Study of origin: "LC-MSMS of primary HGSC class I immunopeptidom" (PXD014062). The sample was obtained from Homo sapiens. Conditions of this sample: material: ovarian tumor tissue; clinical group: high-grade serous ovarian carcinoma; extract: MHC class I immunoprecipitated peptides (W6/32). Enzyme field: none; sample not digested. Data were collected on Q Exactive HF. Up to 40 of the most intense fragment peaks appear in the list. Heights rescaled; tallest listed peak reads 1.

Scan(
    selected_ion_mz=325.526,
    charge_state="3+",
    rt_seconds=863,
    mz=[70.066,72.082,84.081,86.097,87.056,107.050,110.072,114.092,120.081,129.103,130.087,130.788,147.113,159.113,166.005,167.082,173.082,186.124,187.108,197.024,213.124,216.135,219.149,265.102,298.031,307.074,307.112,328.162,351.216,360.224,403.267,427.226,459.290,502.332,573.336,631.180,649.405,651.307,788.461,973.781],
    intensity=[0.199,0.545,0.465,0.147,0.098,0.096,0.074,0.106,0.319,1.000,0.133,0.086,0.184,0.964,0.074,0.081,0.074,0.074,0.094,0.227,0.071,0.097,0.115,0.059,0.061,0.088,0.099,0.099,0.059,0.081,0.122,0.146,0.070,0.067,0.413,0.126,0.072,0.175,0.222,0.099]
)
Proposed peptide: SVSKNVNVK
ID confidence: 0.99
Other contenders: none found
Modified residues: none; Molecular formula: C41H75N13O14; Theoretical neutral mass: 973.5556 Da; Backbone bonds with an ion: 6 of 8; Protein match: Lipopolysaccharide-responsive and beige-like anchor protein (LRBA, P50851); Protein positions: 1671-1679; Neutral mass: 973.556 Da; Residues whose order the peaks leave open: S1-V2, N7-V8
Identified fragments:
* 72.082 = Imm-V
* 84.081 = Imm-K-NH3
* 87.056 = Imm-N
* 129.103 = y1-H2O
* 130.087 = y1-NH3
* 147.113 = y1
* 159.113 = a2
* 187.108 = b2
* 328.162 = internal NVN
* 351.216 = y6(2+)
* 360.224 = y3
* 459.290 = y4
* 573.336 = y5
* 788.461 = y7